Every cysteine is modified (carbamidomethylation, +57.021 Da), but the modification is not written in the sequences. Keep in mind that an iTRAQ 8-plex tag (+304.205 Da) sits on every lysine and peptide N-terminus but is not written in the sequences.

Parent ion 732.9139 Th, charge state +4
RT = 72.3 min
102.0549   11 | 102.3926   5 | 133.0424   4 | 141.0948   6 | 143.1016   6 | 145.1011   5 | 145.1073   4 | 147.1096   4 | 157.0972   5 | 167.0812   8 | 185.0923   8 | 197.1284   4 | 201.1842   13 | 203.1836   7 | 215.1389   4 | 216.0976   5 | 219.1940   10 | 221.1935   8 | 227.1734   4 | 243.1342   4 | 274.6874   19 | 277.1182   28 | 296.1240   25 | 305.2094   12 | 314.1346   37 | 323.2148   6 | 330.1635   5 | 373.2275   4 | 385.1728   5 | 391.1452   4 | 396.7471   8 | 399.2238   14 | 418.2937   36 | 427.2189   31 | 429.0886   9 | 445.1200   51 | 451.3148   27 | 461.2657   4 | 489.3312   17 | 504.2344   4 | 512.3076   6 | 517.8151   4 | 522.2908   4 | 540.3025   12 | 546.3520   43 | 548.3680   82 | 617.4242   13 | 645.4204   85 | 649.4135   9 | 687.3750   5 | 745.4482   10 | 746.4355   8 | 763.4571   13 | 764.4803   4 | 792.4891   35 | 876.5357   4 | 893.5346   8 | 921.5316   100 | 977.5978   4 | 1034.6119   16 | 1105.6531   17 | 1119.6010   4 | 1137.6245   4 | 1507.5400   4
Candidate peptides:
#1 IAGVFEIAPSEILFCTLNTPK (confidence 0.99)
Mods: only the fixed ones
Matched intensity: 80%
Bonds covered: 15 of 20
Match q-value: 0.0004
Measured neutral mass: 2927.626 Da
Peak identities:
102.05 → E immonium
133.04 → C(cam) immonium
157.10 → int GV
167.08 → int PS-H2O
185.09 → int PS
197.13 → int TL-H2O
215.14 → int TL
216.10 → int NT
227.17 → int IL
243.13 → int EI
274.69 → y2++
277.12 → int FE
296.12 → int PSE-H2O
305.21 → cleaved tag
314.13 → int PSE
330.16 → int SEI
373.23 → y4-H2O++
385.17 → int APSE
418.29 → b1+
427.22 → int PSEI
451.31 → y1+
489.33 → b2+
540.30 → int PSEIL
546.35 → b3+
548.37 → y2+
617.42 → a4+
645.42 → b4+
649.41 → y3+
687.38 → int PSEILF
745.45 → y4-H2O+
746.44 → y4-NH3+
763.46 → y4+
792.49 → b5+
876.54 → y5+
893.53 → a6+
921.53 → b6+
977.60 → y6+
1034.61 → b7+
1105.65 → b8+
1119.60 → y7-H2O+
1137.62 → y7+

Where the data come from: Biological source: Rattus rattus. Sample details: material: INS-1E insulinoma cells; strain: INS-1E. Digest: trypsin. Recorded with HCD fragmentation (instrument: LTQ Orbitrap Velos).